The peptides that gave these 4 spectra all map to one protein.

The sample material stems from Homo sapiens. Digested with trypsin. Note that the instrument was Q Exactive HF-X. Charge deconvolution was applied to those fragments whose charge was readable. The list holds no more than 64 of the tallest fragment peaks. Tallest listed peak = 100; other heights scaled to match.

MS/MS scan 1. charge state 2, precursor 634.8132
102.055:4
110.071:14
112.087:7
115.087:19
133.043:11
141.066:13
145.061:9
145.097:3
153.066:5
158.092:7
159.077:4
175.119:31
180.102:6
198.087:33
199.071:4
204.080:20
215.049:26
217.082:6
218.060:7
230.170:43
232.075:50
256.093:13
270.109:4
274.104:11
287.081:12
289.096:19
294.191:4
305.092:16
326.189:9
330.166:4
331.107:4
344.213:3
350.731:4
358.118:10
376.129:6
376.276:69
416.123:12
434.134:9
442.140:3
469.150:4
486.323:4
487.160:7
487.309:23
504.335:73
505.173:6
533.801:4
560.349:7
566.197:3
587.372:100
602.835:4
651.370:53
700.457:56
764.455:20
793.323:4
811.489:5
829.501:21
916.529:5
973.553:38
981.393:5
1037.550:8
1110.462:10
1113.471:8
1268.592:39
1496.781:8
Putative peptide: AC[Carbamidomethyl]GSEIM[Oxidation]QK[TMT6plex] (99%)
Peak assignments:
102.055:4 [Imm-E]
110.071:14 [none]
112.087:7 [none]
115.087:19 [none]
133.043:11 [Imm-C(cam)]
141.066:13 [none]
145.061:9 [none]
145.097:3 [none]
153.066:5 [none]
158.092:7 [none]
159.077:4 [none]
175.119:31 [none]
180.102:6 [none]
198.087:33 [none]
199.071:4 [none]
204.080:20 [a_2]
215.049:26 [none]
217.082:6 [none]
218.060:7 [none]
230.170:43 [tag ion]
232.075:50 [b_2]
256.093:13 [int(GSE-H2O)]
270.109:4 [none]
274.104:11 [int(GSE)]
287.081:12 [int(C[Carbamidomethyl]GS-H2O)]
289.096:19 [b_3]
294.191:4 [none]
305.092:16 [int(C[Carbamidomethyl]GS)]
326.189:9 [none]
330.166:4 [int(SEI)]
331.107:4 [none]
344.213:3 [none]
350.731:4 [none]
358.118:10 [b_4-H2O]
376.129:6 [b_4]
376.276:69 [y_1]
416.123:12 [none]
434.134:9 [int(C[Carbamidomethyl]GSE)]
442.140:3 [none]
469.150:4 [none]
486.323:4 [y_2-H2O]
487.160:7 [b_5-H2O]
487.309:23 [y_2-NH3]
504.335:73 [y_2]
505.173:6 [b_5]
533.801:4 [none]
560.349:7 [none]
566.197:3 [none]
587.372:100 [y_3-CH4SO]
602.835:4 [none]
651.370:53 [y_3]
700.457:56 [y_4-CH4SO]
764.455:20 [y_4]
793.323:4 [none]
811.489:5 [none]
829.501:21 [y_5-CH4SO]
916.529:5 [y_6-CH4SO]
973.553:38 [y_7-CH4SO]
981.393:5 [none]
1037.550:8 [y_7]
1110.462:10 [none]
1113.471:8 [none]
1268.592:39 [none]
1496.781:8 [none]

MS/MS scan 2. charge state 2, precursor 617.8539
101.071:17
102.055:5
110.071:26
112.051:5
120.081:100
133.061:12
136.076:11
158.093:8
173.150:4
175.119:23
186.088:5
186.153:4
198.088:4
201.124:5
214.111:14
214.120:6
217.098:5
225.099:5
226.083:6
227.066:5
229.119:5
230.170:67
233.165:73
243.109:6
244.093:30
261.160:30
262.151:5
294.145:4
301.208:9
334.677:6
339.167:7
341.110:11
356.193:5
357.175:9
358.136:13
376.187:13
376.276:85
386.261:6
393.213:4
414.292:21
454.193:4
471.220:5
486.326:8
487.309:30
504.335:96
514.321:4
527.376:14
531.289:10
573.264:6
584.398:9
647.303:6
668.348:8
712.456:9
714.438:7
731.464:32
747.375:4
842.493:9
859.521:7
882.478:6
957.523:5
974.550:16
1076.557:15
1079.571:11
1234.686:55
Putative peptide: FLDQNLQK[TMT6plex] (99%)
Peak assignments:
101.071:17 [Imm-Q]
102.055:5 [none]
110.071:26 [none]
112.051:5 [none]
120.081:100 [Imm-F]
133.061:12 [none]
136.076:11 [none]
158.093:8 [none]
173.150:4 [none]
175.119:23 [none]
186.088:5 [none]
186.153:4 [none]
198.088:4 [none]
201.124:5 [int(LD-CO)]
214.111:14 [none]
214.120:6 [none]
217.098:5 [none]
225.099:5 [none]
226.083:6 [none]
227.066:5 [none]
229.119:5 [int(LD)]
230.170:67 [tag ion]
233.165:73 [a_2]
243.109:6 [int(QN)]
244.093:30 [int(DQ)]
261.160:30 [b_2]
262.151:5 [none]
294.145:4 [none]
301.208:9 [none]
334.677:6 [none]
339.167:7 [none]
341.110:11 [none]
356.193:5 [int(QNL)]
357.175:9 [int(LDQ)]
358.136:13 [int(DQN)]
376.187:13 [b_3]
376.276:85 [y_1]
386.261:6 [none]
393.213:4 [none]
414.292:21 [none]
454.193:4 [none]
471.220:5 [int(LDQN)]
486.326:8 [y_2-H2O]
487.309:30 [y_2-NH3]
504.335:96 [y_2]
514.321:4 [none]
527.376:14 [none]
531.289:10 [none]
573.264:6 [none]
584.398:9 [none]
647.303:6 [none]
668.348:8 [none]
712.456:9 [none]
714.438:7 [y_4-NH3]
731.464:32 [y_4]
747.375:4 [none]
842.493:9 [y_5-NH3]
859.521:7 [y_5]
882.478:6 [none]
957.523:5 [y_6-NH3]
974.550:16 [y_6]
1076.557:15 [none]
1079.571:11 [none]
1234.686:55 [none]

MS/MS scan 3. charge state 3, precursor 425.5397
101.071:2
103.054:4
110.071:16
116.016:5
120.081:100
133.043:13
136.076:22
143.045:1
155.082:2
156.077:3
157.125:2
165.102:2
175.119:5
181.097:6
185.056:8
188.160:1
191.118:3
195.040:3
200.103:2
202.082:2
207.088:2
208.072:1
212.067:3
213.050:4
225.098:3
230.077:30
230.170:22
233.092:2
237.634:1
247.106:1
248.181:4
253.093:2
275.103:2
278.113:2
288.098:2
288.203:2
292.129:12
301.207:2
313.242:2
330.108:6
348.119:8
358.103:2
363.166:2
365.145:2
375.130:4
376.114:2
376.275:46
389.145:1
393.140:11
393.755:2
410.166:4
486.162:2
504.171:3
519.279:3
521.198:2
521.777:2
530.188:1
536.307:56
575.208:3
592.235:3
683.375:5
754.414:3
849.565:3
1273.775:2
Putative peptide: DNYQAFC[Carbamidomethyl]K[TMT6plex] (99%)
Peak assignments:
101.071:2 [Imm-Q]
103.054:4 [none]
110.071:16 [none]
116.016:5 [none]
120.081:100 [Imm-F]
133.043:13 [Imm-C(cam)]
136.076:22 [Imm-Y]
143.045:1 [none]
155.082:2 [none]
156.077:3 [none]
157.125:2 [none]
165.102:2 [none]
175.119:5 [none]
181.097:6 [none]
185.056:8 [none]
188.160:1 [none]
191.118:3 [none]
195.040:3 [none]
200.103:2 [int(QA)]
202.082:2 [a_2]
207.088:2 [none]
208.072:1 [none]
212.067:3 [b_2-H2O]
213.050:4 [b_2-NH3]
225.098:3 [none]
230.077:30 [b_2]
230.170:22 [tag ion]
233.092:2 [none]
237.634:1 [none]
247.106:1 [none]
248.181:4 [none]
253.093:2 [none]
275.103:2 [none]
278.113:2 [int(NY)]
288.098:2 [none]
288.203:2 [none]
292.129:12 [int(YQ)]
301.207:2 [none]
313.242:2 [none]
330.108:6 [none]
348.119:8 [none]
358.103:2 [none]
363.166:2 [int(YQA)]
365.145:2 [a_3]
375.130:4 [b_3-H2O]
376.114:2 [b_3-NH3]
376.275:46 [y_1]
389.145:1 [none]
393.140:11 [b_3]
393.755:2 [none]
410.166:4 [none]
486.162:2 [none]
504.171:3 [b_4-NH3]
519.279:3 [y_2-NH3]
521.198:2 [b_4]
521.777:2 [none]
530.188:1 [none]
536.307:56 [y_2]
575.208:3 [b_5-NH3]
592.235:3 [b_5]
683.375:5 [y_3]
754.414:3 [y_4]
849.565:3 [none]
1273.775:2 [none]

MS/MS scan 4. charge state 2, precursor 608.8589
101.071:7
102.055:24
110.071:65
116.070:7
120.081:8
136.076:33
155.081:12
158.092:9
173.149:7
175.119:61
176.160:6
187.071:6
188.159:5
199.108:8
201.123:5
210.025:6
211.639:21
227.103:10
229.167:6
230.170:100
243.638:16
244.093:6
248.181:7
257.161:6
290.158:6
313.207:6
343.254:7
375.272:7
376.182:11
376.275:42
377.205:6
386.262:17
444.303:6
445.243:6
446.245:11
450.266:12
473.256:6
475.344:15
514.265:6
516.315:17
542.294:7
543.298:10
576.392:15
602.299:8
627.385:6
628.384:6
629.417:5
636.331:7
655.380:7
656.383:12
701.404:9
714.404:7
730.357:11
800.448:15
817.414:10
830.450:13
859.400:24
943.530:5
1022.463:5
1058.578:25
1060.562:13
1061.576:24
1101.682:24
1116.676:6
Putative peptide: DLK[TMT6plex]DEIVR (98%)
Peak assignments:
101.071:7 [none]
102.055:24 [Imm-E]
110.071:65 [none]
116.070:7 [none]
120.081:8 [none]
136.076:33 [none]
155.081:12 [none]
158.092:9 [y_1-NH3]
173.149:7 [none]
175.119:61 [y_1]
176.160:6 [none]
187.071:6 [none]
188.159:5 [none]
199.108:8 [none]
201.123:5 [a_2]
210.025:6 [none]
211.639:21 [none]
227.103:10 [none]
229.167:6 [none]
230.170:100 [tag ion]
243.638:16 [none]
244.093:6 [none]
248.181:7 [none]
257.161:6 [y_2-NH3]
290.158:6 [none]
313.207:6 [none]
343.254:7 [none]
375.272:7 [none]
376.182:11 [none]
376.275:42 [none]
377.205:6 [none]
386.262:17 [none]
444.303:6 [none]
445.243:6 [none]
446.245:11 [none]
450.266:12 [none]
473.256:6 [none]
475.344:15 [none]
514.265:6 [none]
516.315:17 [y_4]
542.294:7 [none]
543.298:10 [none]
576.392:15 [none]
602.299:8 [none]
627.385:6 [none]
628.384:6 [none]
629.417:5 [none]
636.331:7 [none]
655.380:7 [none]
656.383:12 [none]
701.404:9 [b_4]
714.404:7 [none]
730.357:11 [none]
800.448:15 [none]
817.414:10 [none]
830.450:13 [b_5]
859.400:24 [none]
943.530:5 [b_6]
1022.463:5 [none]
1058.578:25 [none]
1060.562:13 [none]
1061.576:24 [none]
1101.682:24 [y_7]
1116.676:6 [none]

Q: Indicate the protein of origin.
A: Desmoplakin (DSP, P15924).